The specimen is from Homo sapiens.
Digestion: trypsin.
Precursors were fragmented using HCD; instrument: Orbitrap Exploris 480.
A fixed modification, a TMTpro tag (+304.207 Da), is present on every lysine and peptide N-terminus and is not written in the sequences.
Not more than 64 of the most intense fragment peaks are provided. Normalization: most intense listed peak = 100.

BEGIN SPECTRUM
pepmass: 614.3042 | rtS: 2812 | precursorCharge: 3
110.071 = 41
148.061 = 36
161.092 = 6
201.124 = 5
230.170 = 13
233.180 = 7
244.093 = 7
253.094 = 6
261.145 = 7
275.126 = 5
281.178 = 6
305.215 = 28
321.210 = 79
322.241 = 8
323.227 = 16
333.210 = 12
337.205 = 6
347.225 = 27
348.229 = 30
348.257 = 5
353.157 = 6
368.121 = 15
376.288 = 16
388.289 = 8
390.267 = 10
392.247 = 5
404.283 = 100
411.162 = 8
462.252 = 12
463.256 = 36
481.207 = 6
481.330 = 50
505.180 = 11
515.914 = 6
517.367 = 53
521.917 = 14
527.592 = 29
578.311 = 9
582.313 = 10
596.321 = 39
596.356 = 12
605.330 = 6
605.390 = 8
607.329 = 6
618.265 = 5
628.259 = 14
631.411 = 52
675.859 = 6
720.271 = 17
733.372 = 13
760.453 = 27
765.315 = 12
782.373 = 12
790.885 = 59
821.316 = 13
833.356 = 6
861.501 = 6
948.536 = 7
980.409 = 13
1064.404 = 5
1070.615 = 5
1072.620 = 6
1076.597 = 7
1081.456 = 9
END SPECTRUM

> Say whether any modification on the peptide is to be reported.
No, none to report.

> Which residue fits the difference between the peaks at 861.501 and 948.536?
The peaks are 87.035 apart, matching serine (S) with residue mass 87.032.

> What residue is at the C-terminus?
E, that is, glutamate.

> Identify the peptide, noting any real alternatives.
1) VINETSQHHDDLE - almost certain

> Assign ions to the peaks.
110.071,Imm-H
148.061,y1
244.093,int(NE)
253.094,int(HD)
261.145,y2
275.126,int(HH)
305.215,cleaved tag
353.157,int(SQH)
368.121,int(HDD)
376.288,a1
404.283,b1
481.207,int(HDDL)
505.180,int(HHDD)
517.367,b2
607.329,b8++
628.259,y5
631.411,b3
675.859,b9++
733.372,b10++
760.453,b4
765.315,y6
782.373,b11-NH3++
790.885,b11++
861.501,b5
948.536,b6
980.409,y8
1076.597,b7
1081.456,y9

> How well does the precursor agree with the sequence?
Error in ppm: -0.9 (calculated m/z 614.3047).

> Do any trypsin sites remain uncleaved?
No missed sites.

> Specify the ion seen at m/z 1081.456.
At m/z 1081.456: y9, corresponding to the last 9 residues (TSQHHDDLE), charge 1+.